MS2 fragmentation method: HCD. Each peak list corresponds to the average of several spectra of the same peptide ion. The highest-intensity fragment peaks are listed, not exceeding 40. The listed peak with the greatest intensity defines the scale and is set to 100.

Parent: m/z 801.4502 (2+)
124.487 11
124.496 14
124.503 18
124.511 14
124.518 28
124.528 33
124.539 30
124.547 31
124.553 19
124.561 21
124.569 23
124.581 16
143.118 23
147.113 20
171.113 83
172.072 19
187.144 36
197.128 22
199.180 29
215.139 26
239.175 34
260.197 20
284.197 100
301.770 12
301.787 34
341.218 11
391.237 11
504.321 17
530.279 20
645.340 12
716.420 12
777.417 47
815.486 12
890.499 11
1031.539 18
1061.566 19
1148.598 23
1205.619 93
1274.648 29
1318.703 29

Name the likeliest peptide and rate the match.
* VAIIGSGNIGTDLMIK (0.99)

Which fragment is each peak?
y1 147.113 | y2 260.197 | y3 391.237 | y4 504.321 | y7 777.417 | y8 890.499 | y10 1061.566 | y11 1148.598 | y12 1205.619 | y13 1318.703 | b2 171.113 | b3 284.197 | a2 143.118 | GN internal 172.072